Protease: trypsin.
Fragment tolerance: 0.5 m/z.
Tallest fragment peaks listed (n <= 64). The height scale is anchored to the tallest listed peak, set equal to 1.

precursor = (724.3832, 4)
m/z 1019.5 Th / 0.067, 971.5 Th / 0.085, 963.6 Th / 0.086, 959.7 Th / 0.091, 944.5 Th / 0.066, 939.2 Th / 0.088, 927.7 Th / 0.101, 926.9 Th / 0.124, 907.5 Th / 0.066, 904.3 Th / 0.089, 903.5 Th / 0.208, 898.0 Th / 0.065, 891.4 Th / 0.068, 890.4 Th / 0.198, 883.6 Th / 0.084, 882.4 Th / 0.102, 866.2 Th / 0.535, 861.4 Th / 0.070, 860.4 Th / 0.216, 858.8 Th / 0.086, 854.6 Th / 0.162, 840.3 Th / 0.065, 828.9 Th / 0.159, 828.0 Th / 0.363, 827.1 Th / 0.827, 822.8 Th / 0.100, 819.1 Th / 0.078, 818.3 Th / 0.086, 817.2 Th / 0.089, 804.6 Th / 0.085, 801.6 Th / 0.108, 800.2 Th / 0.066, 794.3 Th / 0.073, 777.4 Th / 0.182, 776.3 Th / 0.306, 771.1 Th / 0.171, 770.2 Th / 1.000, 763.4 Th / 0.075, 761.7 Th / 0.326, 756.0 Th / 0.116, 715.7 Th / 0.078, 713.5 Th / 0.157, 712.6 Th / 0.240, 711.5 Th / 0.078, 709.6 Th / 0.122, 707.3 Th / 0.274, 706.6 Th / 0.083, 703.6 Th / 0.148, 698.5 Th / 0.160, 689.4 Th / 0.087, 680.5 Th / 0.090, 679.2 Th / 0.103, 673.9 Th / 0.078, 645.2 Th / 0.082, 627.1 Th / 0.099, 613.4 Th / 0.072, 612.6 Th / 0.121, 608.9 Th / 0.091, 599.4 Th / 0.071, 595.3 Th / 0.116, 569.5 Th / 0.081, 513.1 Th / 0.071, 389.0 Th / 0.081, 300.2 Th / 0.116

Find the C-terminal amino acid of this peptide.
R = arginine.

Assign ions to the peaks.
b3 (300.2), b6-H2O (595.3), b14²⁺ or y5 (679.2), b7 (712.6), y13²⁺ (770.2), y6 or b16²⁺ (776.3), y14²⁺ (827.1), b18²⁺ (882.4), y7 (890.4), y7 13C (891.4), y16²⁺ (926.9), b10 (971.5), y8 (1019.5)

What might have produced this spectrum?
DAILSIVGAMASLNPPVLLENPDNQFR, probability 99%

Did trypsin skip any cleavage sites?
None present.

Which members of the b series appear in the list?
b3, b7, b10 and b18.

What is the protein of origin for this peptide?
Guanine nucleotide-binding protein G(s) subunit alpha (CGI_10022272, K1QTU5), residues 85 to 111 (shared; other genes: 1).

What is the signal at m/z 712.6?
m/z 712.6 = b7; the first 7 residues (DAILSIV), charge 1+.